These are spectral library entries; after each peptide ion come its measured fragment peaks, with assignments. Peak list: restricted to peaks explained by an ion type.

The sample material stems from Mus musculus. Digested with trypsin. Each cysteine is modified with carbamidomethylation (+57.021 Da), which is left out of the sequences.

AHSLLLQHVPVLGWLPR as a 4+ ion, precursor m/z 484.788
110.071 55 imm H
159.092 66 imm W
169.133 23 internal VP-CO
175.119 38 y1+
181.108 8 a2+
197.128 15 internal VP
209.103 50 b2+
216.113 16 internal GW-CO
244.108 28 internal GW
255.145 32 y2-NH3+
272.171 90 y2+
277.658 11 y4-NH3++
296.133 12 b3+
368.229 7 y3-NH3+
385.255 66 y3+
409.220 9 b4+
441.750 11 b8-H2O++
450.755 69 b8++
491.285 9 b9-H2O++
500.289 66 b9++
522.303 12 b5+
548.815 16 b10++
571.334 38 y4+
598.352 25 b11++
628.355 100 y5+
635.389 10 b6+
741.440 14 y6+
763.446 27 b7+
900.503 14 b8+
999.569 20 b9+
Est. probability: 0.99